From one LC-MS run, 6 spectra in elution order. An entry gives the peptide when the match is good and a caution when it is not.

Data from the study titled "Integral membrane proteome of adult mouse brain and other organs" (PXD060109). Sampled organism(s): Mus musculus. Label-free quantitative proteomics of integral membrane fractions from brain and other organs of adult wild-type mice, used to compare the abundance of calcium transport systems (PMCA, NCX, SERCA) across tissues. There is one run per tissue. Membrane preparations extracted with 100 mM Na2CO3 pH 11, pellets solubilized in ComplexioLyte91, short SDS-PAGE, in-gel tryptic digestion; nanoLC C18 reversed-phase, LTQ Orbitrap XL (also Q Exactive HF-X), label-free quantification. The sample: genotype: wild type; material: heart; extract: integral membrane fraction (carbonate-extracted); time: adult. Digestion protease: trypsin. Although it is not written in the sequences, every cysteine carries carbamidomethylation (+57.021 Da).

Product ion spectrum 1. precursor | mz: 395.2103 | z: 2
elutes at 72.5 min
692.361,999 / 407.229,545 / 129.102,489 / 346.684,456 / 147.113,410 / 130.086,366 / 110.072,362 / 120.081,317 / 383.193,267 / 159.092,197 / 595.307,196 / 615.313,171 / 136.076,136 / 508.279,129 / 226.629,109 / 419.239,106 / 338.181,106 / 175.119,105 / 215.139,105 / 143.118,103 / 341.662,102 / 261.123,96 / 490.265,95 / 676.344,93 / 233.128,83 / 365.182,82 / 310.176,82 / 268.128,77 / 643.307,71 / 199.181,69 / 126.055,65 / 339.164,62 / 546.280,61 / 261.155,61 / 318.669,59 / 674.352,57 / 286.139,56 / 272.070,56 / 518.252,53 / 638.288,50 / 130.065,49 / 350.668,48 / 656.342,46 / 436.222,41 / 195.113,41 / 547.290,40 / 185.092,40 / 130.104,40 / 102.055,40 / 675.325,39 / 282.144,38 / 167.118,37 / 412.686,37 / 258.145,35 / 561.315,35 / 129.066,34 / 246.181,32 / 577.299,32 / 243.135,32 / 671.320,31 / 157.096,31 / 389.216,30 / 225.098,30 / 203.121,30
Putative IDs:
1) PPSTPYK, 99%
Theoretical neutral mass: 788.4069 Da
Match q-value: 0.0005
Protein: NADH dehydrogenase [ubiquinone] 1 alpha subcomplex subunit 12 (Ndufa12, Q7TMF3)
Organism: Mus musculus
Identified fragments:
m/z 129.102: y1-H2O
m/z 130.086: y1-NH3
m/z 130.104: y1-H2O isotope
m/z 136.076: imm Y
m/z 147.113: y1
m/z 157.096: internal PS-CO
m/z 167.118: a2
m/z 185.092: internal PS
m/z 195.113: b2
m/z 233.128: internal PY-CO
m/z 261.123: internal PY
m/z 268.128: internal PST-H2O
m/z 282.144: b3
m/z 286.139: internal PST
m/z 310.176: y2
m/z 346.684: y6++
m/z 365.182: b4-H2O
m/z 383.193: b4
m/z 389.216: y3-H2O
m/z 407.229: y3
m/z 490.265: y4-H2O
m/z 508.279: y4
m/z 577.299: y5-H2O
m/z 595.307: y5
m/z 615.313: a6
m/z 643.307: b6
m/z 674.352: y6-H2O
m/z 692.361: y6

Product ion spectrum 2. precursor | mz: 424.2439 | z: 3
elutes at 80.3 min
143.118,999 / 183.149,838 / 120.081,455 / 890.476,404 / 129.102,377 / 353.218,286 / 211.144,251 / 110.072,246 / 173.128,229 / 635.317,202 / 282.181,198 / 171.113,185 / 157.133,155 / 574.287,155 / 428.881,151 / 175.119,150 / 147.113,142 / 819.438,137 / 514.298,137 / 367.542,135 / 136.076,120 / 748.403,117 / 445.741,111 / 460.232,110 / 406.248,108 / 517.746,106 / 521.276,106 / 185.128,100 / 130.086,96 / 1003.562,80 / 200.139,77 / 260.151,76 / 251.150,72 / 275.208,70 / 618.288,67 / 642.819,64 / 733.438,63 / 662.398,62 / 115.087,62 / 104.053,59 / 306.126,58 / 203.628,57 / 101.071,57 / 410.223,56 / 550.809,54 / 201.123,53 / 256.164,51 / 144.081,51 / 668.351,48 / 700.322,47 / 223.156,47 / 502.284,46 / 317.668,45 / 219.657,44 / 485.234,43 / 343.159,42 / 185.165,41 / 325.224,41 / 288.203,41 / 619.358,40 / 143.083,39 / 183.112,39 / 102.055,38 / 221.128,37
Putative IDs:
1) GLPIAAINDMKK, 99%
Theoretical neutral mass: 1269.7115 Da
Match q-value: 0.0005
Protein: Mitochondrial pyruvate carrier 1 (Mpc1, P63030)
Organism: Mus musculus
Identified fragments:
m/z 104.053: imm M
m/z 129.102: y1-H2O
m/z 130.086: y1-NH3
m/z 143.118: a2
m/z 147.113: y1
m/z 171.113: b2
m/z 203.628: y3++
m/z 256.164: internal IAA
m/z 275.208: y2
m/z 282.181: internal PIA
m/z 343.159: internal IND
m/z 353.218: internal PIAA
m/z 367.542: y10+++
m/z 406.248: y3
m/z 410.223: y7++
m/z 445.741: y8++
m/z 502.284: y9++
m/z 521.276: y4
m/z 550.809: y10++
m/z 618.288: y5-NH3
m/z 635.317: y5
m/z 748.403: y6
m/z 819.438: y7
m/z 890.476: y8
m/z 1003.562: y9

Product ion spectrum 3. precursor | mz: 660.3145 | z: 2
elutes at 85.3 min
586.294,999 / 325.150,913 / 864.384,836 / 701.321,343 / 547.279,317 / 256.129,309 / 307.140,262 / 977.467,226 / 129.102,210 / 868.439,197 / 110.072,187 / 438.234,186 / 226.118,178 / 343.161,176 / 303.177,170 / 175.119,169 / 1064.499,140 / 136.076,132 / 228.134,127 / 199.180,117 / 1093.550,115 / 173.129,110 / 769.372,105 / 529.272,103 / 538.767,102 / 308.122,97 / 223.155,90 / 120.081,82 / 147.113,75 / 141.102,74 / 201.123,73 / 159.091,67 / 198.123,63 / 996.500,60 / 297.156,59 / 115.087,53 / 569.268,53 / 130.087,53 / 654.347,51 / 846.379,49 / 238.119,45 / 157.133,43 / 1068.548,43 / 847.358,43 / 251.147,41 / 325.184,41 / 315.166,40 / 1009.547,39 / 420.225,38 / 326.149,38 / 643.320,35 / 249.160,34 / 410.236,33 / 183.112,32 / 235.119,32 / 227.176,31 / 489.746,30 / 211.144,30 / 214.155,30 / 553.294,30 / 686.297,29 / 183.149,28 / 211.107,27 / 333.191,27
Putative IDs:
1) [Formyl]-NLSIYDGPEQR, 90%
Theoretical neutral mass: 1318.6153 Da
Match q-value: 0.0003
Protein: Electron transfer flavoprotein-ubiquinone oxidoreductase, mitochondrial (Etfdh, Q921G7)
Organism: Mus musculus
Identified fragments:
m/z 136.076: imm Y
m/z 173.129: internal LS-CO
m/z 175.119: y1
m/z 183.112: internal LS-H2O
m/z 201.123: internal LS
m/z 228.134: a2
m/z 238.119: b2-H2O
m/z 256.129: b2
m/z 303.177: y2
m/z 315.166: a3
m/z 325.150: b3-H2O
m/z 343.161: b3
m/z 438.234: b4-H2O
m/z 529.272: y4
m/z 569.268: y5-NH3
m/z 586.294: y5
m/z 701.321: y6
m/z 846.379: y7-H2O
m/z 847.358: y7-NH3
m/z 864.384: y7
m/z 977.467: y8
m/z 1064.499: y9

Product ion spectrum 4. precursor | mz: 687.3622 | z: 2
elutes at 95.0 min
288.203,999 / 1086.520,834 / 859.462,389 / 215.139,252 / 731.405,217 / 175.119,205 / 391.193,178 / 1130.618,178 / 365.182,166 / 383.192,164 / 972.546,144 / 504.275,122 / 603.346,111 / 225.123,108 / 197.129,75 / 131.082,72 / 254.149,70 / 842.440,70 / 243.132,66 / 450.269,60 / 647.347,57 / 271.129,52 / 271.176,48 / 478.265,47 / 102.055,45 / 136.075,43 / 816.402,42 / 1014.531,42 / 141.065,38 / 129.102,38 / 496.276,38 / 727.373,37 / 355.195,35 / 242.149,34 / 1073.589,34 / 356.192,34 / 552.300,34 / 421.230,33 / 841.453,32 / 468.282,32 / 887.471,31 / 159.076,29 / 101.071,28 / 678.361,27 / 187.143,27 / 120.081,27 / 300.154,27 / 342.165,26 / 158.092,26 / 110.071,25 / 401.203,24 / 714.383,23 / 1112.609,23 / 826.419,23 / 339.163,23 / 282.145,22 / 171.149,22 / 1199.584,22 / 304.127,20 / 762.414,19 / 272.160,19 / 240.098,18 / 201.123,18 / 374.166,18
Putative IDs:
1) [Formyl]-LEAQTRPFDIR, 90%
Theoretical neutral mass: 1372.7099 Da
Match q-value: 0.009
Protein: Myosin-6 (Myh6, Q02566)
Organism: Mus musculus
Identified fragments:
m/z 101.071: imm Q
m/z 102.055: imm E
m/z 120.081: imm F
m/z 158.092: y1-NH3
m/z 175.119: y1
m/z 243.132: a2
m/z 271.129: b2
m/z 271.176: y2-NH3
m/z 288.203: y2
m/z 342.165: b3
m/z 552.300: y9++
m/z 647.347: y5
m/z 678.361: parent-H2O++
m/z 727.373: b6
m/z 887.471: y7-NH3
m/z 1086.520: b9

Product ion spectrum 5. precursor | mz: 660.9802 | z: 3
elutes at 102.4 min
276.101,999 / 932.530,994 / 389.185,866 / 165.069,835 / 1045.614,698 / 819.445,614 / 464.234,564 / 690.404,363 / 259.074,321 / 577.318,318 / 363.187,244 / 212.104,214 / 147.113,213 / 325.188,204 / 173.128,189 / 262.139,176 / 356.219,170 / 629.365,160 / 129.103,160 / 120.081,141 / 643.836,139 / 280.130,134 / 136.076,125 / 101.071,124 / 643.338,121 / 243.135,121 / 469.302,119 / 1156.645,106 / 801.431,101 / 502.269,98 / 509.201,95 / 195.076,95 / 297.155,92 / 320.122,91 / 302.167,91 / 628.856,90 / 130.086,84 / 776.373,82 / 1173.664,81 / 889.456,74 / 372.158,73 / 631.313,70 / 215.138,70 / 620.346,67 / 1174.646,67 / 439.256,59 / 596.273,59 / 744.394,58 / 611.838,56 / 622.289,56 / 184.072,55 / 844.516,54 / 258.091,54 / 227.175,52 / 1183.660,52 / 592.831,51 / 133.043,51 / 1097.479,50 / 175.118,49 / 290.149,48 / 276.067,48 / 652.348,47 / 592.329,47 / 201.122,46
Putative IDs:
1) SLPSVETLGCTS[Formyl]VICSDK, 10%
2) SLPS[Formyl]VETLGCTSVICSDK, 10%
3) SLPSVETLGCT[Formyl]SVICSDK, 5%
4) [Formyl]-SLPSVETLGCTSVICSDK, 5%
5) another sequence or form, 70%
The fragments leave the site open.
Identified fragments (first sequence):
m/z 129.103: y1-H2O
m/z 130.086: y1-NH3
m/z 133.043: imm C(cam)
m/z 147.113: y1
m/z 173.128: a2
m/z 201.122: b2
m/z 262.139: y2
m/z 509.201: y4
m/z 622.289: y5
m/z 1097.479: y9

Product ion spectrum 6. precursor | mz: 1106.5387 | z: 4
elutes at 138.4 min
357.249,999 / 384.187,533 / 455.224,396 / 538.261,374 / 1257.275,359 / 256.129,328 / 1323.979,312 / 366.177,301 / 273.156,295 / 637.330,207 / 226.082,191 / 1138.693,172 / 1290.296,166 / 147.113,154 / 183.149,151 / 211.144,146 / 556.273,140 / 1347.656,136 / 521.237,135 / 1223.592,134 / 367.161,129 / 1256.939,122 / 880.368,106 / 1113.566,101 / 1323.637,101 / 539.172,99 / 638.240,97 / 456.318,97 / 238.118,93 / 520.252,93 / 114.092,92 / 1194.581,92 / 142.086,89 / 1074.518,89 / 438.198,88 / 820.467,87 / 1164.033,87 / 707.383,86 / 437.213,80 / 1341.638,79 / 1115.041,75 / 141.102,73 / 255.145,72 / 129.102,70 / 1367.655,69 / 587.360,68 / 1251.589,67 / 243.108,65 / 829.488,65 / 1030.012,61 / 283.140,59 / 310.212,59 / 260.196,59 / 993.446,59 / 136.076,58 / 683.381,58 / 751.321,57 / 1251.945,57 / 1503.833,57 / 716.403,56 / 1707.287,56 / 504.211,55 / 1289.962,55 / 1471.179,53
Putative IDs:
1) [Formyl]-LNQATVTSNRPGLFYGQCSEICGSNHSFMPIVLEMVPLK, 40%
2) another sequence or form, 60%
Identified fragments:
m/z 114.092: a1
m/z 129.102: y1-H2O
m/z 136.076: imm Y
m/z 142.086: b1
m/z 147.113: y1
m/z 183.149: internal PI-CO
m/z 211.144: internal PI
m/z 238.118: b2-H2O
m/z 243.108: internal NQ
m/z 256.129: b2
m/z 260.196: y2
m/z 310.212: internal PIV
m/z 357.249: y3
m/z 366.177: b3-H2O
m/z 367.161: b3-NH3
m/z 384.187: b3
m/z 437.213: b4-H2O
m/z 438.198: b4-NH3
m/z 455.224: b4
m/z 456.318: y4
m/z 538.261: b5-H2O
m/z 556.273: b5
m/z 587.360: y5
m/z 637.330: b6-H2O
m/z 683.381: internal PIVLEM
m/z 716.403: y6
m/z 829.488: y7
m/z 1030.012: y18++
m/z 1113.566: b10
m/z 1138.693: y10
m/z 1194.581: y21++
m/z 1256.939: y33+++
m/z 1257.275: y33+++ isotope
m/z 1289.962: y34+++
m/z 1290.296: y34+++ isotope
m/z 1323.637: y35+++
m/z 1323.979: y35+++ isotope
m/z 1503.833: y13